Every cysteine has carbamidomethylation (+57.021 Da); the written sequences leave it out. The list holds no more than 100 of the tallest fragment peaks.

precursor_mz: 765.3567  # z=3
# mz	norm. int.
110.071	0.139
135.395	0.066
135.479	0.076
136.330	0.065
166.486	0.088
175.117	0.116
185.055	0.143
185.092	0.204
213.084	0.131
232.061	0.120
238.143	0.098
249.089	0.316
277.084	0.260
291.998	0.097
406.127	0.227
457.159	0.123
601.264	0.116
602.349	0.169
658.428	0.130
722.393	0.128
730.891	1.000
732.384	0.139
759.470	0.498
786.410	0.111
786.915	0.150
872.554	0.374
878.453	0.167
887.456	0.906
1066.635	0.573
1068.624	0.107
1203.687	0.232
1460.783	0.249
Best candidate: M(ox)EEDPSEPCHGHITSLAVLR
Match confidence: high, 99%
Modified residues: oxidation on M1
Elemental formula: C95H152N28O34S2
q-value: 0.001
Precursor neutral mass: 2293.048 Da
What each peak is: 110.071: Imm-H | 175.117: y1 | 185.092: internal PS | 213.084: b2-CH4SO | 249.089: a2 | 277.084: b2 | 406.127: b3 | 457.159: b4-CH4SO | 602.349: y11^2 | 658.428: y6 | 730.891: y13^2 | 759.470: y7 | 786.410: y14-H2O^2 | 786.915: y14-H2O^2 iso1 | 872.554: y8 | 878.453: y16-H2O^2 | 887.456: y16^2 | 1066.635: y10 | 1203.687: y11 | 1460.783: y13

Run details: The biological material was derived from Oryza sativa. Experimental condition: material: seedling; genotype: COLD6ind-GFP transgenic; treatment: chilling 4 °C; time: 1 h chilling, three-leaf stage; extract: anti-GFP co-immunoprecipitation. The peptides come from proteins digested with trypsin. Instrument: Orbitrap Fusion Lumos; fragmentation: HCD.